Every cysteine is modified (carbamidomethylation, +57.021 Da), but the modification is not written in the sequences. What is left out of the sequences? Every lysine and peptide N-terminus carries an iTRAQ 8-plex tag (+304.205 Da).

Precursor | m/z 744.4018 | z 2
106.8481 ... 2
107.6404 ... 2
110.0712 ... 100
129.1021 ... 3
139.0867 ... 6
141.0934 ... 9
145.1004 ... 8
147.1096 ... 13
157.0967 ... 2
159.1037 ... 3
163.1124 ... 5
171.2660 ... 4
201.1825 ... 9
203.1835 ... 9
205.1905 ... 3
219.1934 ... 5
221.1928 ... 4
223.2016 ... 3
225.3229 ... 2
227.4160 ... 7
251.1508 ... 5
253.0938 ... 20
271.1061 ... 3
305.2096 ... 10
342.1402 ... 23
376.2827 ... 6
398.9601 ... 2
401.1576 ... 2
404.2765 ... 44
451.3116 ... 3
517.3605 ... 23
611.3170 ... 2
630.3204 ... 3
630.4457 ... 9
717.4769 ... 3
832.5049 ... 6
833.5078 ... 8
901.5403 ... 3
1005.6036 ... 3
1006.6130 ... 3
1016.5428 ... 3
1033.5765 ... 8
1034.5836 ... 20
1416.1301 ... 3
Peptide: VLLSDSNLHDA (near certain)
PTMs: only the fixed ones
Monoisotopic mass: 1486.7934 Da
Precursor mass error: -2.9 ppm
Matched intensity: 63%
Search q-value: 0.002
Observed mass: 1486.789 Da
Stretches of unproven order: S6-N7, H9-A11
Fragment annotation: 342.1402 y3; 404.2765 b1; 517.3605 b2; 630.4457 b3; 717.4769 b4; 832.5049 b5; 1033.5765 b7; 1016.5428 b7-NH3; 376.2827 a1; 251.1508 int(LH); 253.0938 int(HD); 110.0712 imm. H; 305.2096 intact tag

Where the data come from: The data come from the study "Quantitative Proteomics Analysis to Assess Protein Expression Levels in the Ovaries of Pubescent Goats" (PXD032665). Organism of origin: Capra hircus. Sample details: strain: Anhui white goat; material: ovary; itraq mix: prepubertal and pubertal ovaries. Enzyme: trypsin. Run on Q Exactive HF.